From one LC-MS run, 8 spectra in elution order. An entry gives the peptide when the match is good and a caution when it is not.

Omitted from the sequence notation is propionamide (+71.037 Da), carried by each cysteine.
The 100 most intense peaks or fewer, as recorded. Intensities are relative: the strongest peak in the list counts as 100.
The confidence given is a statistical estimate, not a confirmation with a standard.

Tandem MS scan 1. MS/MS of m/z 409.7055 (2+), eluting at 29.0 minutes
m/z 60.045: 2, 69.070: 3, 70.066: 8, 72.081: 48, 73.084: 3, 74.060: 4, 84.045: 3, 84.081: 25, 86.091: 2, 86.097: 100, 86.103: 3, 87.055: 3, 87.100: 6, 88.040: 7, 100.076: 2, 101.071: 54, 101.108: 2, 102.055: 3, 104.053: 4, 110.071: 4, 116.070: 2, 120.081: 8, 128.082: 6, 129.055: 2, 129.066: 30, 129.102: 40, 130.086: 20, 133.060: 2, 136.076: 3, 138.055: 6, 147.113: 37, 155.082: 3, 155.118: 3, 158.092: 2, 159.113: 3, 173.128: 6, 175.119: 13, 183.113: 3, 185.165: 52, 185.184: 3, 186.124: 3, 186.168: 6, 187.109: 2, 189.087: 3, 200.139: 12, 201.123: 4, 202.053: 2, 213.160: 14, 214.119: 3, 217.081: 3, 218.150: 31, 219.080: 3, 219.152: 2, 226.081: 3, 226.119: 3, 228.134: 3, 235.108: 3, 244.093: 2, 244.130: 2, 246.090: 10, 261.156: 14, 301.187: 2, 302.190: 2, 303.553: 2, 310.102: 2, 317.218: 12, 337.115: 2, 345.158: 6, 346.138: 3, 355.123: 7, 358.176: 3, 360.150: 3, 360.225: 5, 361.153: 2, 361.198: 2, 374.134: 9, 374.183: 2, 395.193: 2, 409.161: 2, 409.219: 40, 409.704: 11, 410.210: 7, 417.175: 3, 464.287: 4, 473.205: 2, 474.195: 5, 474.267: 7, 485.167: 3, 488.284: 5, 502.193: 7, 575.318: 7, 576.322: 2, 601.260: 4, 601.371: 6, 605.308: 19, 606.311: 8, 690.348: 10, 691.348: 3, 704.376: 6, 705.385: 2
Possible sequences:
1. GADE(-18.01)FVAK, moderate, 75%
2. GAD(-18.01)EFVAK, very low, 15%
The fragments leave the site open.
Ions assigned (best match):
101.071  a2
72.081  V immonium
129.102  y1-H2O
147.113  y1
218.150  y2
129.066  b2
84.081  K-NH3 immonium
130.086  y1-NH3
317.218  y3
200.139  y2-H2O
409.704  precursor++
690.348  y6
374.134  DE(-18.01)F internal
120.081  F immonium
575.318  y5
355.123  b4
502.193  b5
88.040  D immonium
474.195  a5
601.260  b6
201.123  y2-NH3
464.287  y4
73.084  V immonium iso1
691.348  y6 iso1
358.176  E(-18.01)FV internal
226.081  b3-H2O
219.152  y2 iso1
101.108  K immonium
337.115  b4-H2O
473.205  DE(-18.01)FV internal
576.322  y5 iso1
244.093  b3

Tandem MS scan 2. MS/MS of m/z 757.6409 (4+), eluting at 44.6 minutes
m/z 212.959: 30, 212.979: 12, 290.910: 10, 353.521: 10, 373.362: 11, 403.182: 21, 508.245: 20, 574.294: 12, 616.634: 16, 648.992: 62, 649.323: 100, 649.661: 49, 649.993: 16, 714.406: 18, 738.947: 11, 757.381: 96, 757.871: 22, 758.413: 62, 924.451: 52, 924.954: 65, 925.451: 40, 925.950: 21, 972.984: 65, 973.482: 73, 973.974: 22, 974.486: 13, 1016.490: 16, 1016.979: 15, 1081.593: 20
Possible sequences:
1. AKVETPPLSASPPQQRPPEPGTADSAGPSR picked at isotope +2, low, 60%
2. something else, low, 40%
Ions assigned:
649.323  y19+++ iso1
973.482  y19++ iso1
972.984  y19++
924.954  y18++ iso1
648.992  y19+++
924.451  y18++
649.661  y19+++ iso2
925.451  y18++ iso2
925.950  y18++ iso3
1081.593  b11
508.245  y11++
649.993  y19+++ iso3
616.634  y18+++
1016.490  y20++
574.294  y6

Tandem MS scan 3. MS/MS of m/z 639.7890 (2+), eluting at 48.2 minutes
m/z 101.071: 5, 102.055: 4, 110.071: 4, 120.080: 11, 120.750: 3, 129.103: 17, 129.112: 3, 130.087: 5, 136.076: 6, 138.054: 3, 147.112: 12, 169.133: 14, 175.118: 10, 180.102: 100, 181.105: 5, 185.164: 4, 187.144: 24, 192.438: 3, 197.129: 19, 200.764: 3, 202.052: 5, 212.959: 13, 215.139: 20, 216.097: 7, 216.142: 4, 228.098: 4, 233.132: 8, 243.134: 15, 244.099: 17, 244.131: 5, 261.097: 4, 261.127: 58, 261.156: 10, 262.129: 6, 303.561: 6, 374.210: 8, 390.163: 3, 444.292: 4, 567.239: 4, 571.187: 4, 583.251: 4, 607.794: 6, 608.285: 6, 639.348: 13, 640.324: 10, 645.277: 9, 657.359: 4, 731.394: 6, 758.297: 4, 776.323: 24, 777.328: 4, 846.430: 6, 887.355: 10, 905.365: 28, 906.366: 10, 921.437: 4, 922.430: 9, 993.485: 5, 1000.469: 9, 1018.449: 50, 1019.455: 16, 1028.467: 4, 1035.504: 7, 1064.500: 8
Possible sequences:
1. LM(+15.99)IEMD(-18.01)GTENK, very low, 35%
2. LM(+15.99)IEMDGT(-18.01)ENK, very low, 35%
3. LM(+15.99)IEMDGTE(-18.01)NK, very low, 15%
The fragments leave the site open.
Ions assigned (best match):
261.127  b2
1018.449  y9
905.365  y8
776.323  y7
197.129  b2-CH4SO
129.103  y1-H2O
1019.455  y9 iso1
147.112  y1
261.156  y2
906.366  y8 iso1
887.355  y8-H2O
645.277  y6
233.132  a2
374.210  b3
262.129  b2 iso1
130.087  y1-NH3
244.131  y2-NH3
777.328  y7 iso1
583.251  y10++
102.055  E immonium

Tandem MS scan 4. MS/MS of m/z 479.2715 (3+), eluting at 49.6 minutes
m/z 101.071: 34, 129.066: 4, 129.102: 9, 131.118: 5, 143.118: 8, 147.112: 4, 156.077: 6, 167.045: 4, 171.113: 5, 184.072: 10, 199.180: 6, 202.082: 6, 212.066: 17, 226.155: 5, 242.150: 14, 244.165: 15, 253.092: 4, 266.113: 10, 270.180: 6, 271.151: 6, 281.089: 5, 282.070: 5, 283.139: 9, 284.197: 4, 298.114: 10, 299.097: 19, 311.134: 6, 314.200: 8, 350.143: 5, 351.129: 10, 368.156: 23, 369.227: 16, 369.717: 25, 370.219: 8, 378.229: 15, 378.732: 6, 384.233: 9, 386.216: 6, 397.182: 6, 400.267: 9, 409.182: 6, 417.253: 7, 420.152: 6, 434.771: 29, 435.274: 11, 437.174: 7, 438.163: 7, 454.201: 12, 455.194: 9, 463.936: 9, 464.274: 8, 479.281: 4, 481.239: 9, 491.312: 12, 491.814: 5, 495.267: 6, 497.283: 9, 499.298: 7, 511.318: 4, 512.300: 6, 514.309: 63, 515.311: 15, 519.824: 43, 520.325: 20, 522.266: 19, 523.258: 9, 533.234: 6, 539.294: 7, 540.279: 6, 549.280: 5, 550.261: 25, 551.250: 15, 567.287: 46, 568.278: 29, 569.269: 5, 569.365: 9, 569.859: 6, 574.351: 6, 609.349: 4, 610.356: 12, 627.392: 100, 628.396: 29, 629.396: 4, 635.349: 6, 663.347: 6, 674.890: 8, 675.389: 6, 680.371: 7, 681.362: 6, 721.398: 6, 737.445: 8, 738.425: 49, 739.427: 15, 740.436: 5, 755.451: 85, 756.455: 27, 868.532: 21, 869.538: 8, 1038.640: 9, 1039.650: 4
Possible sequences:
1. NSN(-17.03)VGLIQLNRPK, moderate, 65%
2. N(-17.03)SNVGLIQLNRPK, very low, 10%
3. something else, very low, 25%
The fragments leave the site open.
Ions assigned (best match):
627.392  y5
755.451  y6
514.309  y4
738.425  y6-NH3
519.824  y9++
101.071  Q immonium
628.396  y5 iso1
434.771  y7++
756.455  y6 iso1
550.261  b6-H2O
369.717  y6-NH3++
868.532  y7
520.325  y9++ iso1
299.097  b3
244.165  y2
739.427  y6-NH3 iso1
378.229  y6++
551.250  b6-NH3
515.311  y4 iso1
242.150  IQ internal
491.312  y8++
435.274  y7++ iso1
184.072  b2-H2O
400.267  y3
384.233  LNR internal
129.102  y1-H2O
497.283  y4-NH3
1038.640  y9
370.219  y6-NH3++ iso1
869.538  y7 iso1
314.200  y5++
143.118  GL-CO internal
438.163  b5-NH3
437.174  b5-H2O
202.082  b2
270.180  VGL internal
378.732  y6++ iso1
663.347  b7-H2O
271.151  NR internal
282.070  b3-NH3
171.113  GL internal
281.089  b3-H2O
226.155  y2-H2O
491.814  y8++ iso1
740.436  y6-NH3 iso2
609.349  y11-NH3++
284.197  GLI internal
1039.650  y9 iso1
629.396  y5 iso2
147.112  y1

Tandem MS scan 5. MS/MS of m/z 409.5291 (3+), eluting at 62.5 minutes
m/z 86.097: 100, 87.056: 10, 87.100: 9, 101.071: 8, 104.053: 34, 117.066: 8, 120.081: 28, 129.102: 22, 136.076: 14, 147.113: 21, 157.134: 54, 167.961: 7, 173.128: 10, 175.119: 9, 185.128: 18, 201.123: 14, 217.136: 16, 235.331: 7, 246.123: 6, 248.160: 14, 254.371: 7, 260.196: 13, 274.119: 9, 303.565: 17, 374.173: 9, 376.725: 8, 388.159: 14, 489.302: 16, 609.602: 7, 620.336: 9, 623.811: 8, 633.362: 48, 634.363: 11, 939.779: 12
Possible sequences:
1. SWNMSMLQTK picked at isotope +1, very high, 99%
Molecular formula: C52H84N14O16S2
Ions assigned:
86.097  L/I immonium
104.053  M immonium
129.102  y1-H2O
147.113  y1
489.302  y4
248.160  y2
388.159  b3
87.056  N immonium
274.119  b2
620.336  y5
87.100  L/I immonium iso1
101.071  Q immonium
246.123  a2

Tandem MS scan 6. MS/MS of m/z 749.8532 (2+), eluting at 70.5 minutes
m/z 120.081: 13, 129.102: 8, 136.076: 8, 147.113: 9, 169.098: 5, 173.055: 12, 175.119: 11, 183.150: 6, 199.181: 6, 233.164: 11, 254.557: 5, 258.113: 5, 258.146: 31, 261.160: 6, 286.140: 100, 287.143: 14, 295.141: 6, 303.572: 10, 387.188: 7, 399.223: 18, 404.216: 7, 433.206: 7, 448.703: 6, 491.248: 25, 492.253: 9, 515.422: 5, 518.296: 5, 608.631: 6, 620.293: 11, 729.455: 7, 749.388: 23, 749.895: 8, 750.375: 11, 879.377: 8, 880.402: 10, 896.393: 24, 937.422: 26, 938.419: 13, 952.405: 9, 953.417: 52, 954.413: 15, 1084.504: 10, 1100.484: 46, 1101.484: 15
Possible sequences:
1. DGLLFGP(+15.99)YESQEK, moderate, 75%
2. something else, very low, 25%
Ions assigned:
286.140  b3
953.417  y8
1100.484  y9
258.146  a3
491.248  y4
896.393  y7
399.223  b4
954.413  y8 iso1
1101.484  y9 iso1
287.143  b3 iso1
120.081  F immonium
173.055  b2
620.293  y5
233.164  LF-CO internal
492.253  y4 iso1
147.113  y1
129.102  y1-H2O
879.377  y7-NH3
136.076  Y immonium
404.216  y3
387.188  y3-NH3
448.703  y7++
261.160  LF internal

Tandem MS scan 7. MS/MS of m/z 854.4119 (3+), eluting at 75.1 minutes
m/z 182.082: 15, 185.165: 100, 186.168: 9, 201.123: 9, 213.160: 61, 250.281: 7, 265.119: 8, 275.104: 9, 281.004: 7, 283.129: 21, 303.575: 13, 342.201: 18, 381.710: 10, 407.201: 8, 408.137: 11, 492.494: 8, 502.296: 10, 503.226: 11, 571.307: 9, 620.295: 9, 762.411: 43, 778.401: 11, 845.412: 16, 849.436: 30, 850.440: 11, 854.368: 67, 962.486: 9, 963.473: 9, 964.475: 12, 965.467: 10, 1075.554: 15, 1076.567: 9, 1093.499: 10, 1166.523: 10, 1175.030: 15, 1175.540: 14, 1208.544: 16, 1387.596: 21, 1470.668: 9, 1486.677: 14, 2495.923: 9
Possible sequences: no peptide assigned

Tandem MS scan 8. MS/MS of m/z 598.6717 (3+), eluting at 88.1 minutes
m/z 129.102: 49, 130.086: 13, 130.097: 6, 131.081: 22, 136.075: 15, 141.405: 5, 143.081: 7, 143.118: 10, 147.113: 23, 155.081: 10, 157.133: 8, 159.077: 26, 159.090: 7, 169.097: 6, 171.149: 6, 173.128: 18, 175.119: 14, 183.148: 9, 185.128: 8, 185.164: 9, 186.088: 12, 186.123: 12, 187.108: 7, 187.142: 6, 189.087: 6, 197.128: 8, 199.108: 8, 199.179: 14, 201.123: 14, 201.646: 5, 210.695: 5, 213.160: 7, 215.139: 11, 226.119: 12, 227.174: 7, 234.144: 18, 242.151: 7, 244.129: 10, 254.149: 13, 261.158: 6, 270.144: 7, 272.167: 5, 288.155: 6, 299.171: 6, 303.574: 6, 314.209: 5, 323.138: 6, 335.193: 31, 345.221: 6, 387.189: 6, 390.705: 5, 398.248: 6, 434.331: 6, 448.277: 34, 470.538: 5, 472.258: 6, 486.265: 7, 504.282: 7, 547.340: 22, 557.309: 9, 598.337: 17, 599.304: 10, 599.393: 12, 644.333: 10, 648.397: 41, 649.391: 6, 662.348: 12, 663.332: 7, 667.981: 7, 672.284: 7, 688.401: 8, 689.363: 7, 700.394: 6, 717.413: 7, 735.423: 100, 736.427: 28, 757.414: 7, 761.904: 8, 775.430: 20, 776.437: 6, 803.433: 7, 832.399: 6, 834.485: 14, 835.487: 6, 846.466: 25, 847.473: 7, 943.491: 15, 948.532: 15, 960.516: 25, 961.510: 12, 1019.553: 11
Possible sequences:
1. ASLDKFLANVSTVLTSK, very high, 99%
Molecular formula: C80H136N20O26
Ions assigned:
735.423  y7
129.102  y1-H2O
648.397  y6
448.277  y4
335.193  y3
736.427  y7 iso1
159.077  b2
960.516  b9
846.466  b8
147.113  y1
131.081  a2
547.340  y5
775.430  b7
234.144  y2
173.128  SL-CO internal
948.532  y9
943.491  b9-NH3
834.485  y8
201.123  SL internal
130.086  y1-NH3
254.149  b3-H2O
662.348  b6
186.088  AN internal
1019.553  y10
215.139  LT internal
644.333  b6-H2O
244.129  DK internal
185.164  VL-CO internal
185.128  LA internal
197.128  LT-H2O internal
157.133  LA-CO internal
270.144  VST-H2O internal
504.282  LDKF internal
717.413  y7-H2O
847.473  b8 iso1
187.108  VS internal
757.414  b7-H2O
213.160  VL internal
835.487  y8 iso1
288.155  VST internal
299.171  LAN internal
169.097  VS-H2O internal
189.087  ST internal
776.437  b7 iso1
261.158  FL internal
187.142  LT-CO internal
387.189  b4
314.209  TVL internal

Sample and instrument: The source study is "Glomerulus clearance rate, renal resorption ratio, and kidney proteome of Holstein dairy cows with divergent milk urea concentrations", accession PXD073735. Derived from Bos taurus. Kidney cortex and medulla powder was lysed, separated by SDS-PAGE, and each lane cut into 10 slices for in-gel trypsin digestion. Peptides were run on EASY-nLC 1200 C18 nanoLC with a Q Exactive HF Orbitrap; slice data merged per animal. Conditions of this sample: strain: German Holstein; material: kidney cortex and medulla; medium: total mixed ration, 15% crude protein. The proteins had been digested by trypsin. For these measurements the instrument was Q Exactive HF.